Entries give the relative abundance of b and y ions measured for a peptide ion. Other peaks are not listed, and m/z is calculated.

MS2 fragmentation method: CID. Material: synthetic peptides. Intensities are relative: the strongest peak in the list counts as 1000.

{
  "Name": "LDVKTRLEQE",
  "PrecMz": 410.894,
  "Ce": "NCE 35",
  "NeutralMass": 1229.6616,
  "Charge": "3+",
  "m_z": [542.3115, 501.7826, 559.2960, 229.1183, 148.0604, 478.2822, 405.1616, 452.2484, 357.2189, 328.1867, 276.1190, 388.2009, 456.2816, 413.7609, 674.3468, 518.2457, 337.6770, 775.3945, 713.4304, 279.1683, 955.5571, 826.5145],
  "abundance": [1000, 404, 307, 290, 171, 135, 131, 43, 26, 26, 18, 13, 8, 7, 7, 4, 4, 2, 2, 1, 1, 1],
  "ion": ["b9++", "y8++", "y9++", "b2", "y1", "b8++", "y3", "y7++", "b6++", "b3", "y2", "y6++", "b4", "b7++", "y5", "y4", "y5++", "y6", "b6", "b5++", "b8", "b7"]
}

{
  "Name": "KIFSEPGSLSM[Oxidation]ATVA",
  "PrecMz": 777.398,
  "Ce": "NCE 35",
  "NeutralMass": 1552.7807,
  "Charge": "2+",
  "m_z": [732.8738, 605.3293, 759.4036, 949.4659, 683.3396, 959.5197, 595.2756, 476.2867, 1264.6241, 846.4356, 1365.6719, 389.2547, 1165.5405, 632.8157, 1193.5870, 1312.6089, 361.2082, 708.3597, 1046.5516, 1078.5085, 702.3821, 597.2972, 508.2436, 290.1711, 795.3917, 1425.6930, 480.2635, 380.2054, 852.4131, 242.1863],
  "abundance": [1000, 596, 371, 369, 348, 123, 55, 51, 50, 44, 40, 36, 31, 27, 25, 21, 19, 19, 19, 15, 14, 13, 10, 8, 6, 5, 4, 4, 3, 2],
  "ion": ["b14++", "b5", "b7", "y10", "b13++", "b9", "y6", "b4", "b12", "b8", "b13", "b3", "y12", "b12++", "b11", "y13", "y4", "y7", "b10", "y11", "b6", "b11++", "y5", "y3", "y8", "y14", "b9++", "b7++", "y9", "b2"]
}

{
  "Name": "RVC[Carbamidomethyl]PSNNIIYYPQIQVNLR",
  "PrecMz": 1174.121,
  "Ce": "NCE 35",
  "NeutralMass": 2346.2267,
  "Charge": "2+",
  "m_z": [1380.6729, 1130.6317, 967.5684, 1217.6095, 1054.5463, 1293.6949, 1406.7791, 941.4622, 609.3084, 828.3781, 1519.8632, 714.3351, 742.4570, 1718.8683, 1605.7842, 1932.0338, 629.3729, 1633.9060, 416.2075, 501.3144, 1046.5359, 1945.9952, 1846.9269, 600.2922, 817.4567, 647.3511, 402.2459, 870.5156, 513.2602, 1747.9490, 1096.0701, 874.4781, 1087.0648, 803.3958, 739.3665, 966.5205, 923.9670, 565.8195, 1477.7256, 760.4352, 1030.5227, 1834.9810],
  "abundance": [1000, 826, 822, 597, 557, 376, 322, 287, 275, 237, 181, 174, 157, 139, 126, 123, 113, 104, 75, 70, 70, 63, 60, 54, 50, 47, 44, 44, 42, 37, 31, 30, 30, 29, 28, 26, 26, 26, 17, 12, 11, 6],
  "ion": ["b11", "y9", "y8", "b10", "b9", "y10", "y11", "b8", "b10++", "b7", "y12", "b6", "y6", "b14", "b13", "y16", "y5", "y13", "b3", "y4", "y17++", "b16", "b15", "b5", "y13++", "y10++", "y3", "y7", "b4", "y14", "y18++", "y14++", "b18++", "b13++", "b12++", "y16++", "b15++", "y9++", "b12", "y12++", "b17++", "y15"]
}

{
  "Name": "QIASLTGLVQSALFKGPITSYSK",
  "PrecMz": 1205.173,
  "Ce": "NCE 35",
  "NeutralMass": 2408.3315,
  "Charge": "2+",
  "m_z": [852.4462, 1127.6095, 1169.6525, 980.5411, 1526.8213, 1398.7627, 1625.8898, 585.2878, 1311.7307, 795.4247, 1240.6936, 784.4564, 1795.9952, 484.2402, 1049.0831, 1007.0726, 883.5247, 1011.5833, 963.5566, 1282.7366, 1711.9741, 1084.6017, 1098.6154, 1557.8999, 397.2082, 869.9905, 1429.8049, 513.3031, 1897.0430, 1738.9738, 813.4485, 1614.9214, 699.8850, 614.3508, 671.3723, 856.4907, 698.3719, 400.2191, 1926.1058, 656.3690, 620.8505],
  "abundance": [1000, 469, 399, 377, 293, 281, 212, 207, 197, 183, 165, 153, 140, 108, 104, 96, 91, 90, 90, 87, 76, 69, 66, 52, 51, 47, 44, 40, 40, 40, 39, 35, 35, 34, 33, 32, 20, 18, 17, 15, 15],
  "ion": ["y8", "y10", "b12", "y9", "y14", "y13", "y15", "y5", "y12", "y7", "y11", "b8", "y17", "y4", "y20++", "b20++", "b9", "b10", "b19++", "b13", "b17", "y21++", "b11", "b15", "y3", "y16++", "b14", "b5", "y18", "y16", "y15++", "b16", "y13++", "b6", "b7", "b17++", "y6", "b4", "b19", "y12++", "y11++"]
}

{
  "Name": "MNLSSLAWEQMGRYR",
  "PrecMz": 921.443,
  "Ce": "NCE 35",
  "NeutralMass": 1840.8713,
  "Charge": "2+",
  "m_z": [903.4393, 810.4039, 798.9012, 1667.7668, 682.3453, 1125.5259, 855.9227, 598.7851, 1196.5630, 338.1823, 742.3592, 551.3049, 1504.7035, 655.3271, 359.1747, 939.4465, 646.3229, 1032.4819, 834.3871, 563.2665, 494.2834, 717.3600, 446.2068, 470.2269, 533.2388, 1396.6791, 1160.5405, 1483.7111, 1309.6470, 1291.5809, 1348.6024],
  "abundance": [1000, 274, 161, 127, 113, 103, 92, 78, 77, 72, 65, 61, 61, 59, 56, 52, 51, 48, 46, 42, 41, 33, 31, 30, 24, 17, 16, 13, 11, 3, 3],
  "ion": ["b8", "y6", "y13++", "b14", "y5", "y8", "y14++", "y9++", "y9", "y2", "y12++", "y4", "b13", "y10++", "b3", "y7", "b6", "b9", "b14++", "y8++", "y3", "b7", "b4", "y7++", "b5", "y11", "b10", "y12", "y10", "b11", "b12"]
}

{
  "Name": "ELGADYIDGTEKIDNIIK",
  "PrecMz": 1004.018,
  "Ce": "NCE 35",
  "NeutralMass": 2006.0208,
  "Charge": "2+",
  "m_z": [972.5724, 1130.6416, 761.4116, 1245.6685, 882.9543, 487.3239, 1521.8159, 877.3938, 1358.7526, 1520.7115, 843.5298, 854.4436, 715.4349, 649.2828, 818.9250, 762.3668, 602.3508, 1164.5055, 1405.6846, 874.4229, 1747.8385, 1073.6201, 930.9649, 565.8244, 703.3459, 817.8809, 1636.8429, 1860.9226, 760.8594, 486.2195, 1764.9014, 1035.4629, 623.3379, 371.1925, 1292.6005, 373.2809, 1707.8800, 1634.7544, 537.3137],
  "abundance": [1000, 568, 313, 269, 262, 198, 175, 160, 129, 109, 107, 88, 84, 82, 81, 80, 68, 59, 58, 52, 48, 46, 45, 44, 42, 39, 36, 36, 35, 28, 27, 24, 20, 18, 17, 12, 12, 12, 10],
  "ion": ["y8", "y10", "y13++", "y11", "y16++", "y4", "y13", "b8", "y12", "b14", "y7", "y15++", "y6", "b6", "y14++", "b7", "y5", "b11", "b13", "b16++", "b16", "y9", "b17++", "y10++", "b13++", "b15++", "y14", "b17", "b14++", "b5", "y16", "b10", "y11++", "b4", "b12", "y3", "y15", "b15", "y9++"]
}